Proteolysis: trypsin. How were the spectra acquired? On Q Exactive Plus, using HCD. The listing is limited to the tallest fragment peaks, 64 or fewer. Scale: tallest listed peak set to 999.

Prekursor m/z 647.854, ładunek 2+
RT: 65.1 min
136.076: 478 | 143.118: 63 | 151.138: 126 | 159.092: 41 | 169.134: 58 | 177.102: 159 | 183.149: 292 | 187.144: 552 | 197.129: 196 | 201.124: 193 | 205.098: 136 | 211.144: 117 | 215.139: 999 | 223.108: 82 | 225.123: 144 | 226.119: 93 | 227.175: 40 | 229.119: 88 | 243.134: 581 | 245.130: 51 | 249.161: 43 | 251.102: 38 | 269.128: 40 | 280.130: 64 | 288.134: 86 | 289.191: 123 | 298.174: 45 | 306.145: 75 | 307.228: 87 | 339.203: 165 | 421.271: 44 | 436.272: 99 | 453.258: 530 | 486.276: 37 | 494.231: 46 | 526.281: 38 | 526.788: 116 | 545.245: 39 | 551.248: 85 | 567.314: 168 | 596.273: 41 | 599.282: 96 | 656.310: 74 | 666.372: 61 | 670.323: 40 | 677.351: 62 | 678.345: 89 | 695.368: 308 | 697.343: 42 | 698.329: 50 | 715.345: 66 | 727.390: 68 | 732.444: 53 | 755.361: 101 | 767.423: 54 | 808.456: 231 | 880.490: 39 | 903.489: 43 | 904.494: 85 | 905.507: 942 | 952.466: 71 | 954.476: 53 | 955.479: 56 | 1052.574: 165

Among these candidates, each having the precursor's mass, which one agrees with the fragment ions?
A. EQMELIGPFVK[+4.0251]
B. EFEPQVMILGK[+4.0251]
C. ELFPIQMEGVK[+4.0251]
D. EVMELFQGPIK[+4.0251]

Candidate C. Matched b and y ions: 1 for A, 1 for B, 11 for C and 2 for D.

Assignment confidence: 0.99
Explained peaks: {"a2": 215.139, "y8": 905.507, "b2": 243.134, "y8^2+": 453.258, "y6": 695.368, "internal PI-CO": 183.149, "y7": 808.456, "y5": 567.314, "y9": 1052.574, "internal PIQ": 339.203, "b2-H2O": 225.123, "y1": 151.138, "internal PI": 211.144, "y9^2+": 526.788, "y4": 436.272, "y6-NH3": 678.345, "y3": 307.228, "internal PIQMEG": 656.310, "y6-H2O": 677.351, "internal FP": 245.130}